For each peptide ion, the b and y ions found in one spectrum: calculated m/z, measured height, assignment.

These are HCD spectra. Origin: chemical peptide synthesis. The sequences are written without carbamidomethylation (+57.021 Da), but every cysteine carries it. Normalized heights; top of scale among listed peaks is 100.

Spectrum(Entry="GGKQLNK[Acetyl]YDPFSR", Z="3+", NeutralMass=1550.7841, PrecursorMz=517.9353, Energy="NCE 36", productMz=[175.119, 243.145, 253.640, 262.151, 371.204, 384.722, 409.219, 484.288, 506.272, 598.331, 621.299, 768.436, 784.362], relInt=[10, 2, 11, 5, 6, 5, 8, 9, 100, 6, 15, 5, 9], annotation=["y1", "b3", "y4 2+", "y2", "b4", "b7 2+", "y3", "b5", "y4", "b6", "y5", "b7", "y6"])

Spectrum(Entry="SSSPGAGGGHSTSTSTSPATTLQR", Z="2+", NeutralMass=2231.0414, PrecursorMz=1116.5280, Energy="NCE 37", productMz=[175.119, 303.178, 416.262, 517.309, 586.252, 618.357, 658.279, 689.394, 786.447, 787.892, 795.338, 844.914, 873.479, 882.370, 908.943, 937.454, 974.527, 983.418, 985.980, 1029.496, 1061.559, 1070.450, 1162.606, 1249.638, 1350.686, 1437.718, 1574.777, 1631.798, 1688.820, 1745.841, 1816.878, 1873.900], relInt=[44, 16, 21, 26, 4, 23, 8, 11, 100, 12, 23, 5, 49, 15, 5, 11, 36, 5, 72, 8, 55, 6, 45, 67, 64, 92, 13, 7, 8, 16, 4, 6], annotation=["y1", "y2", "y3", "y4", "b14 2+", "y5", "b9", "y6", "y7", "y15 2+", "b10", "y17 2+", "y8", "b11", "y19 2+", "y20 2+", "y9", "b12", "y21 2+", "y22 2+", "y10", "b13", "y11", "y12", "y13", "y14", "y15", "y16", "y17", "y18", "y19", "y20"])

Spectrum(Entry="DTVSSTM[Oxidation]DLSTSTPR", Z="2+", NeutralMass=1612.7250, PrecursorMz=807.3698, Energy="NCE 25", productMz=[175.119, 217.082, 272.172, 316.150, 373.219, 403.182, 460.251, 561.299, 562.766, 606.282, 648.331, 649.798, 699.332, 738.297, 761.415, 853.324, 876.442, 966.408, 1023.478, 1124.525, 1211.557, 1298.589, 1397.658], relInt=[5, 29, 52, 25, 27, 27, 24, 29, 13, 7, 80, 43, 30, 6, 22, 5, 41, 15, 36, 56, 67, 100, 5], annotation=["y1", "b2", "y2", "b3", "y3", "b4", "y4", "y5", "y10 2+", "y11 2+", "y6", "y12 2+", "y13 2+", "b7", "y7", "b8", "y8", "b9", "y9", "y10", "y11", "y12", "y13"])

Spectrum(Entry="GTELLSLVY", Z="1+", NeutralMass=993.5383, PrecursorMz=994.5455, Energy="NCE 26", productMz=[159.076, 281.150, 288.119, 394.234, 401.203, 481.266, 514.287, 594.350, 601.319, 707.434, 714.403, 813.472], relInt=[4, 16, 31, 4, 100, 9, 82, 9, 80, 2, 73, 60], annotation=["b2", "y2", "b3", "y3", "b4", "y4", "b5", "y5", "b6", "y6", "b7", "b8"])

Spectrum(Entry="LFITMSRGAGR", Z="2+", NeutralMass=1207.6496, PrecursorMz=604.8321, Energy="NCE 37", productMz=[175.119, 232.140, 258.654, 261.160, 302.170, 303.178, 360.199, 367.690, 374.244, 418.214, 474.756, 548.290, 603.332, 693.364, 734.373, 835.420, 849.465, 906.487, 948.504, 1034.545], relInt=[40, 5, 2, 100, 5, 5, 33, 5, 7, 7, 21, 37, 5, 2, 5, 14, 5, 7, 9, 9], annotation=["y1", "y2", "y5 2+", "b2", "y6 2+", "y3", "y4", "y7 2+", "b3", "y8 2+", "y9 2+", "y10 2+", "y6", "b6", "y7", "y8", "b7", "b8", "y9", "b10"])

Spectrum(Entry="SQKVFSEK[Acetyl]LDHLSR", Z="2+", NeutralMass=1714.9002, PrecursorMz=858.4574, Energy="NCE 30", productMz=[175.119, 216.098, 262.151, 344.193, 375.235, 443.261, 512.294, 590.330, 627.321, 637.330, 686.865, 740.405, 750.912, 910.510, 1039.553, 1126.585, 1204.621, 1273.654, 1372.722, 1500.817], relInt=[3, 35, 10, 17, 8, 48, 44, 12, 10, 5, 4, 19, 35, 14, 14, 56, 10, 100, 44, 5], annotation=["y1", "b2", "y2", "b3", "y3", "b4", "y4", "b5", "y5", "y10 2+", "y11 2+", "y6", "y12 2+", "y7", "y8", "y9", "b10", "y10", "y11", "y12"])

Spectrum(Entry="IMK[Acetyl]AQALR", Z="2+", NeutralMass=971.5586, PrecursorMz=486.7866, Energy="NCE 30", productMz=[175.119, 245.132, 288.203, 359.240, 364.724, 415.237, 430.245, 486.274, 558.336, 728.441, 859.482], relInt=[10, 10, 4, 11, 17, 13, 34, 8, 73, 100, 34], annotation=["y1", "b2", "y2", "y3", "y6 2+", "b3", "y7 2+", "b4", "y5", "y6", "y7"])

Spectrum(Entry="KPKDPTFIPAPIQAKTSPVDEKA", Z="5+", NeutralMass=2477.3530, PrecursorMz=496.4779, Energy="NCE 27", productMz=[218.150, 226.155, 231.613, 329.674, 347.193, 398.229, 407.727, 461.921, 462.219, 464.269, 487.761, 512.795, 517.951, 523.280, 548.313, 561.288, 566.330, 587.309, 596.840, 607.680, 643.851, 653.382, 658.341, 692.378, 727.896, 745.373, 776.422, 814.446, 846.420, 927.530, 974.515, 1045.552, 1095.620], relInt=[11, 3, 1, 7, 14, 2, 10, 22, 29, 60, 4, 16, 9, 7, 100, 5, 2, 30, 8, 3, 13, 4, 8, 22, 3, 3, 3, 12, 6, 14, 2, 1, 1], annotation=["y2", "b2", "y4 2+", "y6 2+", "y3", "b11 3+", "b7 2+", "y13 3+", "y4", "b8 2+", "y9 2+", "b9 2+", "y15 3+", "y10 2+", "b10 2+", "y5", "b5", "y11 2+", "b11 2+", "b17 3+", "y12 2+", "b12 2+", "y6", "y13 2+", "y14 2+", "y7", "y15 2+", "b7", "y8", "b8", "y9", "y10", "b10"])

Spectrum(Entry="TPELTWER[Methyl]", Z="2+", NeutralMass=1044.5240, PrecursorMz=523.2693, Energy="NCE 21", productMz=[189.135, 199.108, 303.156, 318.177, 328.150, 424.219, 441.234, 472.745, 504.257, 542.282, 605.304, 718.388, 847.431, 857.404, 944.484], relInt=[9, 16, 2, 5, 17, 6, 20, 100, 18, 8, 42, 25, 31, 3, 5], annotation=["y1", "b2", "y4 2+", "y2", "b3", "y6 2+", "b4", "y7 2+", "y3", "b5", "y4", "y5", "y6", "b7", "y7"])

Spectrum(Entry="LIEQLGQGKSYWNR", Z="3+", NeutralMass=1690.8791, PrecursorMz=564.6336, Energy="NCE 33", productMz=[175.119, 227.175, 289.162, 356.218, 427.219, 455.730, 475.241, 484.277, 519.759, 548.270, 604.812, 638.305, 668.841, 725.337, 733.363, 789.905, 853.432, 910.453, 1038.512, 1095.533, 1208.617], relInt=[7, 27, 6, 3, 3, 4, 14, 4, 4, 35, 41, 12, 14, 53, 100, 25, 9, 36, 9, 34, 14], annotation=["y1", "b2", "y2", "b3", "y6 2+", "y7 2+", "y3", "b4", "y8 2+", "y9 2+", "y10 2+", "y4", "y11 2+", "y5", "y12 2+", "y13 2+", "y6", "y7", "y8", "y9", "y10"])

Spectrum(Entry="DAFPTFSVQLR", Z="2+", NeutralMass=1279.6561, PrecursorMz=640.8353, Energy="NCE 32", productMz=[175.119, 187.071, 288.203, 334.140, 416.262, 474.269, 515.330, 547.803, 602.362, 749.430, 850.478, 947.531, 1094.599], relInt=[6, 18, 3, 5, 6, 51, 6, 7, 25, 42, 36, 100, 2], annotation=["y1", "b2", "y2", "b3", "y3", "y8 2+", "y4", "y9 2+", "y5", "y6", "y7", "y8", "y9"])

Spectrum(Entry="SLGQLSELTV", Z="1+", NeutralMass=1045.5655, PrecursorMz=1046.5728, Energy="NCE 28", productMz=[201.123, 219.134, 258.145, 332.218, 386.203, 461.261, 499.287, 548.293, 586.320, 661.377, 715.362, 789.435, 828.446, 846.457, 929.494], relInt=[41, 10, 6, 6, 100, 2, 98, 9, 41, 13, 86, 3, 89, 9, 38], annotation=["b2", "y2", "b3", "y3", "b4", "y4", "b5", "y5", "b6", "y6", "b7", "y7", "b8", "y8", "b9"])